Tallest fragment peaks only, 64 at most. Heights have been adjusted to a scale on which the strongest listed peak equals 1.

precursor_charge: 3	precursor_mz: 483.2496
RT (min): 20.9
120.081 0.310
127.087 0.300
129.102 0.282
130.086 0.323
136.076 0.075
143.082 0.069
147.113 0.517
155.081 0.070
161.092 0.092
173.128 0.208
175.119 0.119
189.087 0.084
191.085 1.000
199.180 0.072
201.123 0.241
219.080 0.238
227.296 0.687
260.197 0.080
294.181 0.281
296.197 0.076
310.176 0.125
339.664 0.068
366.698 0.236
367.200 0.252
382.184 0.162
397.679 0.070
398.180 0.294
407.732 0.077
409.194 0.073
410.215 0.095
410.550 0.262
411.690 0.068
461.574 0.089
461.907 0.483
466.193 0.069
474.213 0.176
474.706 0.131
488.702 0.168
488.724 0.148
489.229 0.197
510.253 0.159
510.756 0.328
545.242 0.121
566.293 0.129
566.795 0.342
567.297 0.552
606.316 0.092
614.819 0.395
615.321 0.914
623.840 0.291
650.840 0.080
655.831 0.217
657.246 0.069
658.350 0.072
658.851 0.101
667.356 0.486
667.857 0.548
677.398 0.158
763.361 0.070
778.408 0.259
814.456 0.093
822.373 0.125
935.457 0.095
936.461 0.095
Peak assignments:
| m/z | ion |
|---|---|
| 147.113 | y1 |
| 260.197 | y2 |
| 409.194 | b3 |
| 488.702 | b7++ |
| 545.242 | b8++ |
| 129.102 | y1-H2O |
| 130.086 | y1-NH3 |
| 136.076 | imm. Y |
First choice: RN(+0.98)HM(+15.99)QYEIVIK
Certainty: 0.40
Also possible: anything else (prob. 0.60)
Neutral mass: 1446.727 Da

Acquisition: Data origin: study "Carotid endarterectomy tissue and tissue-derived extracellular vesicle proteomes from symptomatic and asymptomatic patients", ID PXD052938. Species: Homo sapiens. The peptides result from digestion with trypsin. Note that the data were acquired on Orbitrap Exploris 480 with HCD fragmentation.